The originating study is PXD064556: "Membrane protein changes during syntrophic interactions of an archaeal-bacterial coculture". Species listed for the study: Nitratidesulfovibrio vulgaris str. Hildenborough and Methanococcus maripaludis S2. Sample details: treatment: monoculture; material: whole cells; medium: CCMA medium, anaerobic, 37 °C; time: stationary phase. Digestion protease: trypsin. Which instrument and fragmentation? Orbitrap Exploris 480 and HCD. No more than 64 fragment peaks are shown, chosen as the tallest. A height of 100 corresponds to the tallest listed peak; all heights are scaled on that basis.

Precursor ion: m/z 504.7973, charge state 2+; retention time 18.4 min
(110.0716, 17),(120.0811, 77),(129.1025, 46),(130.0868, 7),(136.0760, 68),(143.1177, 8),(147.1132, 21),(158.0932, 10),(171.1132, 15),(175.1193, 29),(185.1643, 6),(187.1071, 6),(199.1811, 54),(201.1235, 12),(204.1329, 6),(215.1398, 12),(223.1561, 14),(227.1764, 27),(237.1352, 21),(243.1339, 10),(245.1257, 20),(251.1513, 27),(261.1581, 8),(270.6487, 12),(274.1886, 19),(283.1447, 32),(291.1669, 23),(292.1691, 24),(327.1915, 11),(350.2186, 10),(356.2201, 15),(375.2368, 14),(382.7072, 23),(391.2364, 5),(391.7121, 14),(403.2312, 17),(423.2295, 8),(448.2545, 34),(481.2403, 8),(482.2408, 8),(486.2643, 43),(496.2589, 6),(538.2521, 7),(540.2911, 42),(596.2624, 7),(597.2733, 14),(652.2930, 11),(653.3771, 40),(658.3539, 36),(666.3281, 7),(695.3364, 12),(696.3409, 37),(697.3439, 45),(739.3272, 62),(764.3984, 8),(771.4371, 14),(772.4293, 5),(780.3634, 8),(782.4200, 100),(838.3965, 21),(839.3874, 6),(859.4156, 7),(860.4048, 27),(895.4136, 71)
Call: LLELHEVR (confidence 99%)
Mods: none | Molecular formula: C45H77N13O13 | Explained intensity: 32% | Organism: Methanococcus maripaludis | Order not shown by the fragments: none
Peak identities:
(110.0716, 17) (imm H),(120.0811, 77) (?),(129.1025, 46) (?),(130.0868, 7) (?),(136.0760, 68) (?),(143.1177, 8) (?),(147.1132, 21) (?),(158.0932, 10) (y1-NH3),(171.1132, 15) (?),(175.1193, 29) (y1),(185.1643, 6) (?),(187.1071, 6) (?),(199.1811, 54) (a2),(201.1235, 12) (?),(204.1329, 6) (?),(215.1398, 12) (?),(223.1561, 14) (?),(227.1764, 27) (b2),(237.1352, 21) (?),(243.1339, 10) (?),(245.1257, 20) (?),(251.1513, 27) (?),(261.1581, 8) (?),(270.6487, 12) (y4²⁺),(274.1886, 19) (y2),(283.1447, 32) (?),(291.1669, 23) (?),(292.1691, 24) (?),(327.1915, 11) (y5²⁺),(350.2186, 10) (?),(356.2201, 15) (b3),(375.2368, 14) (?),(382.7072, 23) (y6-H2O²⁺),(391.2364, 5) (?),(391.7121, 14) (y6²⁺),(403.2312, 17) (y3),(423.2295, 8) (?),(448.2545, 34) (y7²⁺),(481.2403, 8) (?),(482.2408, 8) (?),(486.2643, 43) (?),(496.2589, 6) (?),(538.2521, 7) (?),(540.2911, 42) (y4),(596.2624, 7) (?),(597.2733, 14) (?),(652.2930, 11) (?),(653.3771, 40) (y5),(658.3539, 36) (?),(666.3281, 7) (?),(695.3364, 12) (?),(696.3409, 37) (?),(697.3439, 45) (?),(739.3272, 62) (?),(764.3984, 8) (?),(771.4371, 14) (?),(772.4293, 5) (?),(780.3634, 8) (?),(782.4200, 100) (y6),(838.3965, 21) (?),(839.3874, 6) (?),(859.4156, 7) (?),(860.4048, 27) (?),(895.4136, 71) (?)
Looks chimeric with: LGVSNDFEK (2+), giving y1 147.11, b2 171.11, y4 538.25, y5 652.29, y6 739.33, y7 838.40, y8 895.41